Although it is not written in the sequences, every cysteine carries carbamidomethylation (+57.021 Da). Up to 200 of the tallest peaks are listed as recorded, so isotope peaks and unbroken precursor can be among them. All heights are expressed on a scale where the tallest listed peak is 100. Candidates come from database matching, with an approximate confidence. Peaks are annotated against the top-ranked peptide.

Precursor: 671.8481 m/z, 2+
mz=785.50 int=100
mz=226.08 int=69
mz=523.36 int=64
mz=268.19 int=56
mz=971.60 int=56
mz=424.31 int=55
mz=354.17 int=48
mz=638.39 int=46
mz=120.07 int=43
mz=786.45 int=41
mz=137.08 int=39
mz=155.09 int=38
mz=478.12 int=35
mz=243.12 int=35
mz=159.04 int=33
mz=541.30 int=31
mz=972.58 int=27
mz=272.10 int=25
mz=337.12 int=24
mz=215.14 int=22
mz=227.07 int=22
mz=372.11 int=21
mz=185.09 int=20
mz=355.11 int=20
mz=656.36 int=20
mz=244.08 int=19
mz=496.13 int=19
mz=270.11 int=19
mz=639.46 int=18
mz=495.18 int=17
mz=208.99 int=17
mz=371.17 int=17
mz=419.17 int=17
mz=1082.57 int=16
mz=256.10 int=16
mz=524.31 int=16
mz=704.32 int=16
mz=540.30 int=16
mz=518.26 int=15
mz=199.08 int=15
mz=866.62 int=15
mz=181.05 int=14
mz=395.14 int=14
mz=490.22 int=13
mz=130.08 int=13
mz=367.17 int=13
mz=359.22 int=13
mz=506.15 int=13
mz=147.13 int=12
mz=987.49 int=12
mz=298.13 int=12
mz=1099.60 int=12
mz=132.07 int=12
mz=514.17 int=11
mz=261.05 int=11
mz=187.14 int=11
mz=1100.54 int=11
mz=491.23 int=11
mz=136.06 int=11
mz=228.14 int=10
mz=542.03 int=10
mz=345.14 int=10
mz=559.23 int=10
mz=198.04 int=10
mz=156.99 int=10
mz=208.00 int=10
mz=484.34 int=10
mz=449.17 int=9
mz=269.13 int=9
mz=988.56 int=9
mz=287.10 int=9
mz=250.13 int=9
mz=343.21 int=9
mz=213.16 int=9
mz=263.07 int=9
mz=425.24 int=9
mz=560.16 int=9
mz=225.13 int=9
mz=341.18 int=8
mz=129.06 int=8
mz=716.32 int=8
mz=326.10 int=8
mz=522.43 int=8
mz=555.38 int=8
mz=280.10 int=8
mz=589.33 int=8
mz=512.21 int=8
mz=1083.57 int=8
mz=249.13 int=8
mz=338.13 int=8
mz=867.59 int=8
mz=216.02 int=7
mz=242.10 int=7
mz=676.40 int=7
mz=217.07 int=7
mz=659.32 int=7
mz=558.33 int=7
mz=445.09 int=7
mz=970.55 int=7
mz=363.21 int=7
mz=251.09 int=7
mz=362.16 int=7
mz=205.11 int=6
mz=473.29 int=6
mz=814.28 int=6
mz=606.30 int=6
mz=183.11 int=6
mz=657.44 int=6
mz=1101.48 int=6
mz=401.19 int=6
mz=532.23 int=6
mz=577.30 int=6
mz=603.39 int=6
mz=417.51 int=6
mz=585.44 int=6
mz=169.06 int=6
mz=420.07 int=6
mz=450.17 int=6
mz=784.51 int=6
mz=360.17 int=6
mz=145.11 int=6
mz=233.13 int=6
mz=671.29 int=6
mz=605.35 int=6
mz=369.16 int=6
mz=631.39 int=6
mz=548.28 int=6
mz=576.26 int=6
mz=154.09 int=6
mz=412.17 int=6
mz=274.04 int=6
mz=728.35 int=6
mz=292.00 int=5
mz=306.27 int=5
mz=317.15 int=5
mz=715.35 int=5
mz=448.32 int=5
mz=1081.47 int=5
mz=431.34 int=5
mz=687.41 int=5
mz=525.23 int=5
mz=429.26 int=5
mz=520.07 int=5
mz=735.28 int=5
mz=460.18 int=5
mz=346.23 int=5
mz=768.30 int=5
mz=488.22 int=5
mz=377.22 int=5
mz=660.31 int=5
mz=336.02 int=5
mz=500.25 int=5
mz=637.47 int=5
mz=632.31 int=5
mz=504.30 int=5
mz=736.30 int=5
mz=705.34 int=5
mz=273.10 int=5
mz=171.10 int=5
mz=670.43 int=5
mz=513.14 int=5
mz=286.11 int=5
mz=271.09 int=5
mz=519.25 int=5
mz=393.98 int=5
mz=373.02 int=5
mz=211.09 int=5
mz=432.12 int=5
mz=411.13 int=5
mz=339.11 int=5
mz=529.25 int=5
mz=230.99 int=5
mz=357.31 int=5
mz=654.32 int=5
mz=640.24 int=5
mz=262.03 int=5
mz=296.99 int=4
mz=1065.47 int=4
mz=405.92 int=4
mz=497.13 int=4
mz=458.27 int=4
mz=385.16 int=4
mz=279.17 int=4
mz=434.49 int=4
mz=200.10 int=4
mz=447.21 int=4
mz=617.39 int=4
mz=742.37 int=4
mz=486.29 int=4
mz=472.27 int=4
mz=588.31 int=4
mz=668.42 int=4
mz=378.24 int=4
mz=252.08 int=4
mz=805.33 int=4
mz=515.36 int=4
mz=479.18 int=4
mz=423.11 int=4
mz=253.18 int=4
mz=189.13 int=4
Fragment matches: y1 (155.09), y2 (268.19), y3 (367.17), y4 (424.31), y5 (523.36), y6 (638.39), y7 (785.50), y8 (971.60), y9 (1099.60), b2 (244.08), b3 (372.11), y1-H2O (137.08), y9-NH3 (1082.57), b2-H2O (226.08), b3-H2O (354.17), b4-H2O (540.30), immonium F (120.07), immonium W (159.04), b3 isotope (373.02), y4 isotope (425.24), y5 isotope (524.31), y6 isotope (639.46), y7 isotope (786.45), y8 isotope (972.58), y9-NH3 isotope (1083.57)
Putative peptide: ENQWFDVGVIK[Label:13C(6)15N(2)]
Estimated confidence: 0.99
PTMs: a heavy SILAC label on K11; Formula: C56[13C]6H91N13[15N]2O18; Monoisotopic mass: 1341.6809 Da; Mass error: +0.6 ppm; Bonds covered: 9 of 10; Source protein: Host cell factor 1 (HCFC1, P51610); Location: 1809-1819; Protein's organism: Homo sapiens

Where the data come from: The sample was prepared from Homo sapiens. Acquired on Orbitrap Fusion. Fragment masses are of low resolution, good to about 0.5 m/z.